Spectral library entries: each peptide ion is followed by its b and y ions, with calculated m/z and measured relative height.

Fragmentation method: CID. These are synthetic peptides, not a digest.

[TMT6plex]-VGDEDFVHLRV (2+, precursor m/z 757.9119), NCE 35
ion 274.1874: 20 "y2"
ion 329.2386: 130 "b1"
ion 386.2601: 70 "b2"
ion 387.2714: 50 "y3"
ion 443.2507: 20 "y7²⁺"
ion 501.2870: 680 "b3"
ion 524.3303: 100 "y4"
ion 565.2855: 190 "y9²⁺"
ion 621.3218: 180 "b9²⁺"
ion 623.3987: 80 "y5"
ion 630.3297: 160 "b4"
ion 699.3724: 610 "b10²⁺"
ion 745.3566: 720 "b5"
ion 770.4672: 1000 "y6"
ion 885.4941: 260 "y7"
ion 892.4250: 170 "b6"
ion 991.4934: 220 "b7"
ion 1014.5367: 700 "y8"
ion 1128.5522: 80 "b8"
ion 1129.5636: 80 "y9"
ion 1186.5851: 250 "y10"
ion 1241.6364: 50 "b9"

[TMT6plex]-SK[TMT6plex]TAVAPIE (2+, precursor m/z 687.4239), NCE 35
ion 261.1445: 20 "y2"
ion 358.1973: 190 "y3"
ion 423.7761: 180 "b4²⁺"
ion 429.2344: 80 "y4"
ion 473.3103: 470 "b5²⁺"
ion 508.8289: 1000 "b6²⁺"
ion 557.3552: 320 "b7²⁺"
ion 613.8973: 790 "b8²⁺"
ion 674.4601: 20 "b2"
ion 775.5078: 20 "b3"
ion 846.5449: 80 "b4"
ion 945.6133: 280 "b5"
ion 1016.6505: 620 "b6"

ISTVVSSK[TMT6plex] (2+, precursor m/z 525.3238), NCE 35
ion 201.1234: 70 "b2"
ion 302.1711: 20 "b3"
ion 325.2077: 20 "y4²⁺"
ion 374.7419: 70 "y5²⁺"
ion 376.2757: 620 "y1"
ion 401.2395: 260 "b4"
ion 425.2658: 150 "y6²⁺"
ion 463.3078: 480 "y2"
ion 468.7818: 160 "y7²⁺"
ion 500.3079: 620 "b5"
ion 550.3398: 1000 "y3"
ion 587.3399: 90 "b6"
ion 649.4082: 670 "y4"
ion 674.3719: 180 "b7"
ion 748.4766: 100 "y5"
ion 849.5243: 40 "y6"
ion 936.5563: 10 "y7"

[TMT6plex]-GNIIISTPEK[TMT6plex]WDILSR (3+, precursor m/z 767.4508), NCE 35
ion 244.6632: 10 "y4²⁺"
ion 287.1917: 10 "b1"
ion 375.2350: 10 "y3"
ion 401.2346: 90 "b2"
ion 488.3191: 460 "y4"
ion 514.3187: 190 "b3"
ion 573.8453: 140 "y7²⁺"
ion 603.3461: 30 "y5"
ion 627.4027: 240 "b4"
ion 686.8929: 160 "y9²⁺"
ion 737.4168: 70 "y10²⁺"
ion 740.4868: 140 "b5"
ion 756.4635: 60 "b10²⁺"
ion 780.9328: 60 "y11²⁺"
ion 789.4254: 40 "y6"
ion 827.5188: 70 "b6"
ion 837.4749: 140 "y12²⁺"
ion 849.5032: 40 "b11²⁺"
ion 894.0168: 80 "y13²⁺"
ion 907.0167: 1000 "b12²⁺"
ion 928.5665: 60 "b7"
ion 950.5589: 50 "y14²⁺"
ion 963.5587: 70 "b13²⁺"
ion 1007.5804: 40 "y15²⁺"
ion 1020.1007: 100 "b14²⁺"
ion 1063.6167: 110 "b15²⁺"
ion 1146.6832: 20 "y7"
ion 1154.6619: 40 "b9"
ion 1372.7786: 80 "y9"
ion 1473.8263: 10 "y10"
ion 1560.8583: 30 "y11"
ion 1673.9424: 10 "y12"

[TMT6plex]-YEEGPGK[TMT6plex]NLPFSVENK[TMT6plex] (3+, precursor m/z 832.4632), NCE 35
ion 376.2757: 234 "y1"
ion 393.2336: 47 "b1"
ion 490.3187: 203 "y2"
ion 522.2761: 203 "b2"
ion 525.2951: 62 "y7²⁺"
ion 581.8371: 16 "y8²⁺"
ion 610.3398: 156 "b7²⁺"
ion 619.3613: 250 "y3"
ion 638.8586: 31 "y9²⁺"
ion 651.3187: 281 "b3"
ion 667.3613: 906 "b8²⁺"
ion 708.3402: 141 "b4"
ion 718.4297: 219 "y4"
ion 723.9033: 1000 "b9²⁺"
ion 772.4297: 125 "b10²⁺"
ion 805.3929: 359 "b5"
ion 817.4875: 234 "y10²⁺"
ion 845.9639: 94 "b11²⁺"
ion 845.9982: 156 "y11²⁺"
ion 862.4144: 47 "b6"
ion 889.4799: 172 "b12²⁺"
ion 894.5247: 203 "y12²⁺"
ion 923.0353: 453 "y13²⁺"
ion 939.0141: 62 "b13²⁺"
ion 952.5301: 141 "y6"
ion 987.5566: 203 "y14²⁺"
ion 1003.5354: 359 "b14²⁺"
ion 1049.5829: 797 "y7"
ion 1052.0780: 250 "y15²⁺"
ion 1060.5569: 172 "b15²⁺"
ion 1162.6670: 250 "y8"
ion 1276.7098: 78 "y9"
ion 1333.7152: 47 "b8"
ion 1446.7993: 94 "b9"

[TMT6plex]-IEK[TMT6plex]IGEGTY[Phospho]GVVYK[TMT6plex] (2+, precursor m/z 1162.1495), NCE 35
ion 343.2543: 30 "b1"
ion 376.2757: 340 "y1"
ion 472.2969: 140 "b2"
ion 539.3391: 490 "y2"
ion 598.3017: 20 "y8²⁺"
ion 638.4075: 260 "y3"
ion 643.8896: 50 "b8²⁺"
ion 662.8230: 30 "y9²⁺"
ion 691.3337: 10 "y10²⁺"
ion 737.4759: 40 "y4"
ion 765.4045: 30 "b9²⁺"
ion 793.9152: 40 "b10²⁺"
ion 794.4974: 180 "y5"
ion 829.5547: 580 "b3"
ion 843.4494: 100 "b11²⁺"
ion 892.9836: 140 "b12²⁺"
ion 926.5047: 180 "y12²⁺"
ion 942.6389: 840 "b4"
ion 974.5153: 90 "b13²⁺"
ion 991.0260: 80 "y13²⁺"
ion 999.6603: 230 "b5"
ion 1037.5270: 120 "y6"
ion 1128.7029: 1000 "b6"
ion 1138.5747: 240 "y7"
ion 1185.7244: 90 "b7"
ion 1195.5962: 600 "y8"
ion 1286.7720: 130 "b8"
ion 1324.6388: 40 "y9"
ion 1381.6602: 530 "y10"
ion 1494.7443: 220 "y11"
ion 1529.8016: 70 "b9"
ion 1586.8231: 20 "b10"
ion 1685.8916: 180 "b11"
ion 1784.9600: 240 "b12"
ion 1852.0022: 70 "y12"
ion 1948.0233: 180 "b13"
ion 1981.0448: 20 "y13"

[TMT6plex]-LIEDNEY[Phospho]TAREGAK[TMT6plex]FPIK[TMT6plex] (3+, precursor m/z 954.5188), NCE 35
ion 343.2543: 230 "b1"
ion 376.2757: 480 "y1"
ion 456.3383: 180 "b2"
ion 489.3598: 70 "y2"
ion 545.8730: 60 "y5²⁺"
ion 581.3916: 30 "y6²⁺"
ion 585.3809: 220 "b3"
ion 586.4125: 410 "y3"
ion 609.9023: 180 "y7²⁺"
ion 674.4236: 150 "y8²⁺"
ion 700.4079: 850 "b4"
ion 733.4810: 300 "y4"
ion 752.4742: 130 "y9²⁺"
ion 757.8581: 210 "b10²⁺"
ion 787.9928: 210 "y10²⁺"
ion 814.4508: 180 "b5"
ion 822.3794: 240 "b11²⁺"
ion 838.5166: 140 "y11²⁺"
ion 850.8901: 210 "b12²⁺"
ion 943.4934: 480 "b6"
ion 960.0314: 20 "y12²⁺"
ion 1024.5527: 190 "y13²⁺"
ion 1065.0376: 170 "b14²⁺"
ion 1081.5742: 1000 "y14²⁺"
ion 1090.7389: 330 "y5"
ion 1138.5719: 570 "b15²⁺"
ion 1161.7760: 80 "y6"
ion 1186.5231: 110 "b7"
ion 1203.6090: 230 "y16²⁺"
ion 1218.7975: 200 "y7"
ion 1243.6403: 80 "b17²⁺"
ion 1260.1510: 210 "y17²⁺"
ion 1287.5707: 70 "b8"
ion 1347.8401: 120 "y8"
ion 1358.6078: 100 "b9"
ion 1503.9412: 20 "y9"
ion 1514.7090: 50 "b10"
ion 1574.9783: 10 "y10"
ion 1643.7516: 20 "b11"
ion 1771.8102: 20 "b13"

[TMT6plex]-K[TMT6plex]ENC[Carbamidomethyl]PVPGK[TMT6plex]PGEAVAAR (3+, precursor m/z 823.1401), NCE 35
ion 294.2177: 10 "b1²⁺"
ion 317.1932: 10 "y3"
ion 358.7390: 60 "b2²⁺"
ion 416.2616: 60 "y4"
ion 487.2987: 140 "y5"
ion 495.7758: 210 "b4²⁺"
ion 544.3022: 250 "b5²⁺"
ion 564.3403: 50 "y9²⁺"
ion 587.4281: 110 "b1"
ion 592.8511: 60 "y10²⁺"
ion 593.8364: 590 "b6²⁺"
ion 616.3413: 20 "y6"
ion 641.3774: 1000 "y11²⁺"
ion 642.3627: 90 "b7²⁺"
ion 670.8735: 40 "b8²⁺"
ion 673.3628: 40 "y7"
ion 690.9117: 30 "y12²⁺"
ion 716.4707: 120 "b2"
ion 739.4380: 160 "y13²⁺"
ion 770.4155: 630 "y8"
ion 830.5136: 60 "b3"
ion 849.5024: 320 "b9²⁺"
ion 876.4749: 70 "y15²⁺"
ion 898.0288: 10 "b10²⁺"
ion 926.5396: 20 "b11²⁺"
ion 940.9962: 50 "y16²⁺"
ion 990.5443: 230 "b4"
ion 1026.5793: 50 "b13²⁺"
ion 1076.1136: 60 "b14²⁺"
ion 1087.5970: 30 "b5"
ion 1111.6322: 120 "b15²⁺"
ion 1127.6735: 60 "y9"
ion 1147.1508: 290 "b16²⁺"
ion 1184.6949: 60 "y10"
ion 1186.6654: 360 "b6"
ion 1281.7477: 640 "y11"
ion 1283.7183: 80 "b7"
ion 1340.7396: 30 "b8"
ion 1380.8160: 10 "y12"
ion 1477.8688: 50 "y13"
ion 1751.9424: 10 "y15"

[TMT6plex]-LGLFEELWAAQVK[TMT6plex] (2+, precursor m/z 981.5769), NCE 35
ion 343.2543: 150 "b1"
ion 376.2757: 470 "y1"
ion 400.2757: 220 "b2"
ion 475.3441: 320 "y2"
ion 513.3598: 400 "b3"
ion 603.4027: 360 "y3"
ion 651.8664: 30 "y9²⁺"
ion 660.4282: 410 "b4"
ion 674.4398: 550 "y4"
ion 725.4006: 60 "y10²⁺"
ion 745.4769: 940 "y5"
ion 781.9426: 40 "y11²⁺"
ion 789.4708: 520 "b5"
ion 918.5134: 970 "b6"
ion 931.5563: 1000 "y6"
ion 1031.5974: 980 "b7"
ion 1044.6404: 590 "y7"
ion 1173.6830: 450 "y8"
ion 1217.6768: 820 "b8"
ion 1288.7139: 850 "b9"
ion 1302.7255: 430 "y9"
ion 1359.7510: 420 "b10"
ion 1449.7939: 520 "y10"
ion 1487.8096: 280 "b11"
ion 1562.8781: 60 "y11"
ion 1586.8781: 460 "b12"
ion 1619.8994: 290 "y12"